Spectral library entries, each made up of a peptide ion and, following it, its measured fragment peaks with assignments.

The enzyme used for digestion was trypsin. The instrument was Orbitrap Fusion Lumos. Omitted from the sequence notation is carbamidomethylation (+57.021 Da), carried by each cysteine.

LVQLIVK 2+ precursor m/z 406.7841
749.210 | 4
699.480 | 35 y6+
645.374 | 10
639.618 | 4
600.411 | 38 y5+
583.383 | 40 y5-NH3+
582.401 | 17
517.871 | 4
472.352 | 17 y4+
470.259 | 17
469.253 | 8
454.304 | 15 b4+
436.291 | 6 b4-H2O+
426.311 | 4 a4+
425.313 | 20
409.282 | 5
359.266 | 16 y3+
355.235 | 40 int(QLI)
349.185 | 5
341.219 | 43 b3+
338.210 | 11
337.226 | 12
332.172 | 5
322.189 | 7
246.182 | 31 y2+
242.150 | 32 int(QL)
228.135 | 17 int(VQ)
227.176 | 9 int(LI)
224.139 | 10
214.155 | 14 int(QL-CO)
199.180 | 6 int(LI-CO)
197.129 | 7
196.146 | 5
185.165 | 100 a2+
175.119 | 13
147.113 | 28 y1+
130.086 | 12 y1-NH3+
129.102 | 15 y1-H2O+
120.080 | 11
101.071 | 10 Q immonium
Confidence: 0.99

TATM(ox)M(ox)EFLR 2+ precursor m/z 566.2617
959.437 | 31 y7+
943.426 | 57
905.424 | 34
895.434 | 100 y7-CH4SO+
892.354 | 20
858.379 | 32 y6+
831.431 | 53
794.385 | 68 y6-CH4SO+
775.370 | 23
730.390 | 39
712.340 | 21
711.348 | 90 y5+
688.345 | 22
647.350 | 83 y5-CH4SO+
622.301 | 24
564.313 | 53 y4+
480.216 | 30 y7++
474.732 | 28
448.221 | 34 y7-CH4SO++
446.819 | 17
439.214 | 22
435.271 | 25 y3+
402.768 | 15
397.693 | 28
288.202 | 26 y2+
244.092 | 17
231.081 | 14
215.138 | 15
214.053 | 17
201.123 | 13
201.040 | 15
199.180 | 33
189.087 | 24
185.092 | 15
183.114 | 18
175.119 | 55 y1+
173.092 | 61 b2+
145.097 | 86 a2+
129.102 | 28
120.080 | 16 F immonium
Confidence: 0.99

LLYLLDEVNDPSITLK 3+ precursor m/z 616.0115
1452.921 | 3
1230.613 | 8 y11+
986.561 | 4 y9+
949.648 | 12
887.482 | 42 y8+
870.461 | 5 y8-NH3+
773.438 | 18 y7+
747.392 | 9
658.413 | 100 y6+
640.403 | 4 y6-H2O+
634.307 | 5
599.316 | 4
561.360 | 11 y5+
505.265 | 7 int(YLLD)
503.323 | 13 b4+
494.296 | 5
474.330 | 4 y4+
471.244 | 4 int(LLDE)
458.300 | 4
399.223 | 7 int(PSIT)
390.239 | 41 b3+
381.213 | 9
361.245 | 18 y3+
358.161 | 9 int(LDE)
345.217 | 4
342.201 | 4 int(LLD)
340.261 | 6
329.711 | 12 y6++
280.165 | 3
277.155 | 20 int(LY)
260.197 | 6 y2+
249.160 | 17 int(LY-CO)
245.077 | 9 int(DE)
230.077 | 6 int(ND)
229.118 | 3 int(LD)
227.175 | 18 b2+
215.140 | 4 int(IT)
199.180 | 24 a2+
187.144 | 4 int(IT-CO)
178.244 | 3
Confidence: 0.99

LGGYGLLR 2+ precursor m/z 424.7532
827.539 | 4
788.336 | 3
750.336 | 2
735.415 | 100 y7+
718.391 | 4 y7-NH3+
678.394 | 29 y6+
631.368 | 2
621.369 | 9 y5+
620.349 | 4
533.306 | 2
458.309 | 21 y4+
448.219 | 2 b5+
441.284 | 2 y4-NH3+
420.225 | 5 a5+
401.287 | 2 y3+
365.193 | 5
363.204 | 3
335.137 | 3 int(GGYG)
334.176 | 2 int(YGL)
322.187 | 2
315.176 | 3
288.204 | 3 y2+
278.113 | 3 int(GGY)
271.176 | 5 y2-NH3+
260.197 | 2
248.161 | 2
228.134 | 4 b3+
201.123 | 4
197.128 | 2
193.097 | 5
175.119 | 16 y1+
171.113 | 11 b2+
157.134 | 2
147.113 | 3
143.118 | 5 a2+
136.075 | 8 Y immonium
130.086 | 2
129.102 | 3
120.080 | 5
110.071 | 2
Confidence: 0.99